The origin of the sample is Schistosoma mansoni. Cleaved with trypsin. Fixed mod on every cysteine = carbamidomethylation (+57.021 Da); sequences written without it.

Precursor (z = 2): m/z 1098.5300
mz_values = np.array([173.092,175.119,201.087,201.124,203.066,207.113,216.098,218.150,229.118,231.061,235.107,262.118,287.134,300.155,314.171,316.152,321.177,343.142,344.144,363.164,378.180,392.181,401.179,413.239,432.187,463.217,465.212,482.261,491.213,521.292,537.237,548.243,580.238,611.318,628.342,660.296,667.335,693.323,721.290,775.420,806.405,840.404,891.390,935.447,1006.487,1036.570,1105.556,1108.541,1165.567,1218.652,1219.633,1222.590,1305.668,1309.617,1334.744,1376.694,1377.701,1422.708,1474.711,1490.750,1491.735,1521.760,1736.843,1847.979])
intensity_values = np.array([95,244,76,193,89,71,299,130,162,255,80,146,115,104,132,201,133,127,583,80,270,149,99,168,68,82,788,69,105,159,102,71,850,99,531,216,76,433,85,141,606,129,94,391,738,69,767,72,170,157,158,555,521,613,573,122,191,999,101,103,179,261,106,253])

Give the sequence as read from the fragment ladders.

The neutral mass of the precursor (m/z 1098.5300, 2+) is 2195.045 Da.

y ladder, starting at 19.018 for water plus a proton, read from the C-terminus:
y2 218.150: +199.132 = possibly A + K (order not shown)
y3 378.180: +160.030 = C(+57.02)
y4 465.212: +87.032 = S
y5 580.238: +115.026 = D
y6 693.323: +113.085 = L/I
y7 806.405: +113.082 = L/I
y8 935.447: +129.042 = E
y9 1006.487: +71.040 = A
y10 1105.556: +99.069 = V
y12 1305.668: +200.112 = possibly L/I + S, or T + V (order not shown)
y13 1376.694: +71.026 = A
y14 1490.750: +114.056 = N
Delta mass, final y ion to intact peptide (MH+): 705.30 = a gap, left open

b ladder from the N-terminus, baseline proton = 1.007:
b2 231.061: +230.054 = a mass that would fit D + D
b3 344.144: +113.083 = L/I
b4 491.213: +147.069 = F
b? 891.390: +400.177 = a gap, left open

From b 491.213, y 1490.750 and the neutral mass: 215.10 = possibly N + T, or Q + S (order not shown)

Partial sequence: <gap 230.054>LF<gap 215.10>NA<gap 200.112>VAELLDSC<gap 199.132>. Mass does not tell L from I, so L stands for either.

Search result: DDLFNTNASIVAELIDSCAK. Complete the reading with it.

The gap of 230.054 is DD, calculated 230.054.
The gap of 215.10 is NT, calculated 215.091.
The gap of 200.112 is SI, calculated 200.116.
The gap of 199.132 is AK, calculated 199.132.
Whole peptide: calculated 2195.042 Da, measured 2195.045.

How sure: confident
Annotation: y2 (218.150); y3 (378.180); y4 (465.212); y5 (580.238); y6 (693.323); y7 (806.405); y8 (935.447); y9 (1006.487); y10 (1105.556); y12 (1305.668); y13 (1376.694); y14 (1490.750); b2 (231.061); b3 (344.144); b4 (491.213); b8 (891.390); y2-NH3 (201.124); a2 (203.066); a3 (316.152); a4 (463.217); int AE-CO (173.092); int AE (201.087); int NT (216.098); int DL (229.118); int FN (262.118); int TNA (287.134); int VAE (300.155); int AEL (314.171); int FNT (363.164); int NTNA (401.179); int IVAE (413.239); y13 iso1 (1377.701)